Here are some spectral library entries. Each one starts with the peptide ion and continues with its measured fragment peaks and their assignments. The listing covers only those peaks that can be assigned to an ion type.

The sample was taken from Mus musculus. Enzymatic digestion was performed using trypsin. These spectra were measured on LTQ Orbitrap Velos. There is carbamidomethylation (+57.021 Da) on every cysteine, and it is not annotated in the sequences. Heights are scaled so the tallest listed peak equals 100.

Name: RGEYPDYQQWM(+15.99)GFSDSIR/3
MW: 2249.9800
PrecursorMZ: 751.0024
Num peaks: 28
158.092 6 y1-17
159.092 36 Imm-W
173.127 6 internal-SI-28
175.121 28 y1
201.122 5 internal-SI
213.085 10 internal-PD
288.201 5 y2
292.127 6 internal-YQ
343.172 18 b3
375.237 36 y3
490.267 8 y4
506.236 31 b4
577.295 23 y5
701.297 9 b6-17
706.343 6 y6-18
718.316 100 b6
724.363 11 y6
763.367 5 y7-18
764.359 6 y7-17
781.382 57 y7
864.416 30 y8-64
881.376 18 b7
928.418 11 y8
1009.434 17 b8
1050.497 19 y9-64
1109.496 14 a9
1114.490 7 y9
1137.494 18 b9
Chance of being right: 0.99

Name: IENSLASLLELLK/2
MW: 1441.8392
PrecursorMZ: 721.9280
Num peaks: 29
102.055 9 Imm-E
129.102 19 y1-18
130.087 14 y1-17
147.112 29 y1
173.129 12 internal-SL-28
199.180 16 internal-LL-28
201.124 15 internal-SL
215.139 93 a2
227.177 11 internal-LL
243.138 100 b2
260.196 20 y2
297.155 15 internal-NSL-18
313.113 19 internal-ENS-18
314.204 7 internal-SLL
315.167 13 internal-NSL
331.125 6 internal-ENS
356.219 28 internal-LLE
373.278 25 y3
385.242 13 internal-LASL
443.251 16 internal-SLLE
484.315 8 y4-18
502.331 24 y4
615.402 20 y5
728.489 8 y6
810.430 6 b8-18
811.410 6 b8-17
815.513 24 y7
886.567 36 y8
1200.711 6 y11
Chance of being right: 0.99

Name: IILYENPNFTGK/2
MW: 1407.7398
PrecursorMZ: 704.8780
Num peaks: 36
129.103 4 y1-18
130.086 2 y1-17
136.075 26 Imm-Y
184.108 3 internal-NP-28
186.123 3 y2-18
199.180 100 a2
204.134 11 y2
212.102 26 internal-NP
226.082 2 internal-EN-18
227.175 63 b2
244.093 3 internal-EN
249.161 22 internal-LY-28
262.118 2 internal-NF
265.116 5 internal-YE-28
277.154 11 internal-LY
293.113 8 internal-YE
305.181 12 y3
326.144 3 internal-NPN
359.171 14 internal-PNF
406.194 4 internal-LYE
407.153 5 internal-YEN
434.238 3 y4-18
452.249 13 y4
460.220 6 internal-PNFT
517.243 2 internal-PNFTG
535.251 2 y9^2
549.270 2 y5-17
566.290 5 y5
645.337 4 y6-18
646.319 6 y6-17
663.344 37 y6
777.387 9 y7
888.414 3 y8-18
906.435 7 y8
1069.488 6 y9
1182.573 3 y10
Chance of being right: 0.99